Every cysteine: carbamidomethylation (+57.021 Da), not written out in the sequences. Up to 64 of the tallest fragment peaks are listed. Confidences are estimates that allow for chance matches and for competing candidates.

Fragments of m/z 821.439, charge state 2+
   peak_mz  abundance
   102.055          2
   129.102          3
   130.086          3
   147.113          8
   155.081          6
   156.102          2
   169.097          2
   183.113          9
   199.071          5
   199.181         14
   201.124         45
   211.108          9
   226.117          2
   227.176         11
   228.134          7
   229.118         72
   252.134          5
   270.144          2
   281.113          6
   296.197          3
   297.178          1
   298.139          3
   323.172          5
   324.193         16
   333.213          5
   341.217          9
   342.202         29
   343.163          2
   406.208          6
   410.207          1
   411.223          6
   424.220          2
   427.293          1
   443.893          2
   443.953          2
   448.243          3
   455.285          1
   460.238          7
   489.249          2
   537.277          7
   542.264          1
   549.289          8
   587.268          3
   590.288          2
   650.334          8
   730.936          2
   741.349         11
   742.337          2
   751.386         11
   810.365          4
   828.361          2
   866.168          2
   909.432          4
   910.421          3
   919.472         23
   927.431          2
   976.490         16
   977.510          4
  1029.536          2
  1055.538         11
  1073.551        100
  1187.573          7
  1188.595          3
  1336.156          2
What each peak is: 147.113 y1 +K, 333.213 y3 +SV, 448.243 y4 +D, 549.289 y5 +T, 650.334 y6 +T, 751.386 y7 +T, 919.472 y9 +PA, 460.238 y9(2+), 976.490 y10 +G, 1073.551 y11 +P, 537.277 y11(2+), 1187.573 y12 +N, 229.118 b2 +EV, 342.202 b3 +L, 455.285 b4 +L, 129.102 y1-18, 130.086 y1-17, 1055.538 y11-18, 211.108 b2-18, 324.193 b3-18, 102.055 a1, 201.124 a2, 427.293 a4, 155.081 int. PG, 169.097 int. PA, 199.181 int. LL-28, 226.117 int. GPA, 227.176 int. LL, 228.134 int. LN, 252.134 int. PGP, 270.144 int. PAT, 323.172 int. PGPA, 341.217 int. LLN, 424.220 int. PGPAT, 587.268 int. PATTTD
Leading candidate: EVLLNPGPATTTDSVK, probability 99%
Mods: none; Chemical formula: C71H120N18O26; Calculated monoisotopic mass: 1640.8621 Da; Intensity explained: 83%; Backbone bonds with an ion: 12 of 15; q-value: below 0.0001; Source protein: 2-aminoethylphosphonate--pyruvate transaminase (FUT82_08635, A0A0B7GPP9); Location: 250-265; Precursor neutral mass: 1640.863 Da; Residues whose order the peaks leave open: E1-V2, P8-A9, S14-V15

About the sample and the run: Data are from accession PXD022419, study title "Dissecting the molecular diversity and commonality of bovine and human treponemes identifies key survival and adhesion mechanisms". Sample details: material: cell pellet. Enzyme used for proteolysis: trypsin. The experiment used Q Exactive as its mass spectrometer.